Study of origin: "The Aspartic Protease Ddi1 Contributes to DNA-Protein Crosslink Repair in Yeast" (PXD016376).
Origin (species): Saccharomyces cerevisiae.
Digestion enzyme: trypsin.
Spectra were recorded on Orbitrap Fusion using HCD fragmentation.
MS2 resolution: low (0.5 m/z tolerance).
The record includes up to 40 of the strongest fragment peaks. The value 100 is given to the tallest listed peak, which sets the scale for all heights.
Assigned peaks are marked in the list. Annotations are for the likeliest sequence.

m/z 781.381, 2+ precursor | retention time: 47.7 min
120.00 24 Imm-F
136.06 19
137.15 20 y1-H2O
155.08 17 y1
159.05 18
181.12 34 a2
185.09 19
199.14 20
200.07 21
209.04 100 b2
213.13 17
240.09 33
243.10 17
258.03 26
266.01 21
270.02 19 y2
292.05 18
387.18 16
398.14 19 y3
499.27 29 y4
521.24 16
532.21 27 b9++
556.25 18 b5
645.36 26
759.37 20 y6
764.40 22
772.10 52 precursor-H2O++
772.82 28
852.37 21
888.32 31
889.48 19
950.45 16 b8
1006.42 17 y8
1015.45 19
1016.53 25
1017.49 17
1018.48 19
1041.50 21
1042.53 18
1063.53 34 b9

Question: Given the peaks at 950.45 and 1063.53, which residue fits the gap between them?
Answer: The distance between the peaks is 113.08, which fits the residue mass of leucine or isoleucine (L/I), 113.08.

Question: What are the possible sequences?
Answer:
1. HASFLC(+57.02)SFITQDK(+8.01) (0.99)

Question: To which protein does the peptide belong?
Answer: Fatty acid synthase subunit beta (FAS1, P07149), residues 1151 to 1163.

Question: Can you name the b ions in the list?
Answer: b2, b5, b8 and b9.

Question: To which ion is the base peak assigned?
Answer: The ion b2 gives the peak at m/z 209.04; it corresponds to the first 2 residues (HA), charge 1+.